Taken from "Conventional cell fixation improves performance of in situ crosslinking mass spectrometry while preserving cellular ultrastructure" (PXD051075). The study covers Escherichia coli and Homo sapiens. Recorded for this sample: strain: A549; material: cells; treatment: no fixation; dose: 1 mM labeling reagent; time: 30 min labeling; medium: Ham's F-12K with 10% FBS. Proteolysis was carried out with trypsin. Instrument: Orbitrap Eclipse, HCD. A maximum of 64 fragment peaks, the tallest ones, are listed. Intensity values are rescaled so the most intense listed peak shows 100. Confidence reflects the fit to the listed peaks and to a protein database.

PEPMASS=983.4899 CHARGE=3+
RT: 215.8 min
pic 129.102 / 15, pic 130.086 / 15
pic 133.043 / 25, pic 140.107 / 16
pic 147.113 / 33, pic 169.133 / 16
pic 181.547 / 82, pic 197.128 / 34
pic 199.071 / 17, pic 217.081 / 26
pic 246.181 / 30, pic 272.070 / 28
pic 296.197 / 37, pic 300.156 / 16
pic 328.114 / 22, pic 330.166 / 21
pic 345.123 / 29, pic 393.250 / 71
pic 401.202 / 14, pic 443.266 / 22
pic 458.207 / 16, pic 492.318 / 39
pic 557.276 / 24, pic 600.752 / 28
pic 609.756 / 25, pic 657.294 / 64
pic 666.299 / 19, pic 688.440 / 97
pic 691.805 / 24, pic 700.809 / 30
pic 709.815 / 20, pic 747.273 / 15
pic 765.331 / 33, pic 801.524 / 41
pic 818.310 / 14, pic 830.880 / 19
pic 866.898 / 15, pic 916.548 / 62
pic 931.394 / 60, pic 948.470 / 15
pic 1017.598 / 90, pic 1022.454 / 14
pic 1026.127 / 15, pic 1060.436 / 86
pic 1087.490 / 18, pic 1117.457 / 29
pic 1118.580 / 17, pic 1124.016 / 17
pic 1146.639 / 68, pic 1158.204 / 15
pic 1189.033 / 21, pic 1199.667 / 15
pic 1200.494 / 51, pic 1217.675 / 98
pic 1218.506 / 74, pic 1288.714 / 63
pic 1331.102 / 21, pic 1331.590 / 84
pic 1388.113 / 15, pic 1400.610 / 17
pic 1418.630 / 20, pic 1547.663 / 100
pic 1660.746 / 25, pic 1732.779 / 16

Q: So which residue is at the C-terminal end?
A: K = lysine.

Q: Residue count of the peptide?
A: Residues: 27.

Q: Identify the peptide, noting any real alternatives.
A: [Acetyl]-SC[Carbamidomethyl]EDGRALEGTLSELAAETDLPVVFVK
Confidence: very high
Close rivals: nothing close

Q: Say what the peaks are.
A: {"y1-H2O": 129.102, "y1-NH3": 130.086, "C(cam) immonium": 133.043, "y1": 147.113, "y3²⁺": 197.128, "internal SE-H2O": 199.071, "internal SE": 217.081, "y2": 246.181, "b2-H2O": 272.070, "y5²⁺": 296.197, "internal LEG": 300.156, "internal LSE": 330.166, "y3": 393.250, "internal LEGT": 401.202, "internal PVVF": 443.266, "y4": 492.318, "b11-H2O²⁺": 600.752, "b11²⁺": 609.756, "b12-H2O²⁺": 657.294, "b12²⁺": 666.299, "y6": 688.440, "b13-H2O²⁺": 700.809, "b13²⁺": 709.815, "b6": 747.273, "b14-H2O²⁺": 765.331, "y7": 801.524, "b7": 818.310, "b15²⁺": 830.880, "y8": 916.548, "b8": 931.394, "y9": 1017.598, "b9": 1060.436, "b10": 1117.457, "y10": 1146.639, "y11-H2O": 1199.667, "b11-H2O": 1200.494, "y11": 1217.675, "b11": 1218.506, "y12": 1288.714, "b12": 1331.590, "b13-H2O": 1400.610, "b13": 1418.630, "b14": 1547.663, "b15": 1660.746}
Probably mixed in: SPC[Carbamidomethyl]IVLADADLDNAVEFAHHGVFYHQGQC[Carbamidomethyl]C[Carbamidomethyl]IAASR/4 at m/z 982.95, with b3 345.123, b4 458.207, b5 557.276, y9 1022.454